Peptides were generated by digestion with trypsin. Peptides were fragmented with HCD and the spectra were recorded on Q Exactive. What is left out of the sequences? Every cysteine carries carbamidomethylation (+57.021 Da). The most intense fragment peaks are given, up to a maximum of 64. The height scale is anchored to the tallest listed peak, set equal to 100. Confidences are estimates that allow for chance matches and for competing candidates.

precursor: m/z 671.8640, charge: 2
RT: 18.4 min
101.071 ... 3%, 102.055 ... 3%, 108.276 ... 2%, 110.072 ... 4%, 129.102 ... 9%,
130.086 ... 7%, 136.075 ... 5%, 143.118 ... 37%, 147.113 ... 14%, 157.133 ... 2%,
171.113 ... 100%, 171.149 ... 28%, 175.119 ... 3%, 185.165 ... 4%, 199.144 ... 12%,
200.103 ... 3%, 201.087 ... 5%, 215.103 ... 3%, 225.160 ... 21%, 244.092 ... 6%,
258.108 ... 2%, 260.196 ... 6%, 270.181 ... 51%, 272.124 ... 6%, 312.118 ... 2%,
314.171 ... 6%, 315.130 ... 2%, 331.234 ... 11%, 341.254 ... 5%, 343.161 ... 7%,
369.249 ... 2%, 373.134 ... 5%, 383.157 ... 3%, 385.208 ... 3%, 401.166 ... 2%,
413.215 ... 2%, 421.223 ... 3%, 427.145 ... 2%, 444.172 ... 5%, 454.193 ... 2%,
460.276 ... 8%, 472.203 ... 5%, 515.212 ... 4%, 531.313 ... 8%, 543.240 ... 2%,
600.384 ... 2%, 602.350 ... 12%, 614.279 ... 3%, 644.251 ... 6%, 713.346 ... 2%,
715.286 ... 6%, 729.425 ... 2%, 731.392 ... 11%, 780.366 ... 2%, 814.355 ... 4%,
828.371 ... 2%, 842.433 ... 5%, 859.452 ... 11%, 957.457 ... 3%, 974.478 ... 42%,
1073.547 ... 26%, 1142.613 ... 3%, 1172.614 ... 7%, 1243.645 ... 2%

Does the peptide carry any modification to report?
No modification to report.

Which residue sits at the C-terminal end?
Lysine, i.e. K.

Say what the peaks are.
y1 +K (147.113), y2 +I (260.196), y3 +A (331.234), y4 +E (460.276), y5 +A (531.313), y6 +A (602.350), y7 +E (731.392), y8 +Q (859.452), y9 +D (974.478), y10 +V (1073.547), y11 +V (1172.614), y12 +A (1243.645), b2 +VA (171.113), b3 +V (270.181), b4 +V (369.249), y1-H2O (129.102), y1-NH3 (130.086), y8-H2O^2 (421.223), y9-NH3 (957.457), a2 (143.118), a4 (341.254), internal-VV-CO (171.149), internal-VV (199.144), internal-EA (201.087), internal-VD (215.103), internal-DQ (244.092), internal-QE (258.108), internal-EAA (272.124), internal-VVD (314.171), internal-VDQ (343.161), internal-DQE (373.134), internal-AVVD (385.208), internal-EAAE (401.166), internal-DQEA (444.172), internal-VDQE (472.203), immonium Q (101.071), immonium E (102.055)

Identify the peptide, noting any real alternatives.
VAVVDQEAAEAIK (99%)

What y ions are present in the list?
y1, y2, y3, y4, y5, y6, y7, y8, y9, y10, y11 and y12.

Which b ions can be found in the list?
b2, b3 and b4.

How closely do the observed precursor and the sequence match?
The m/z should be 671.8643 in theory, so the error is -0.4 ppm.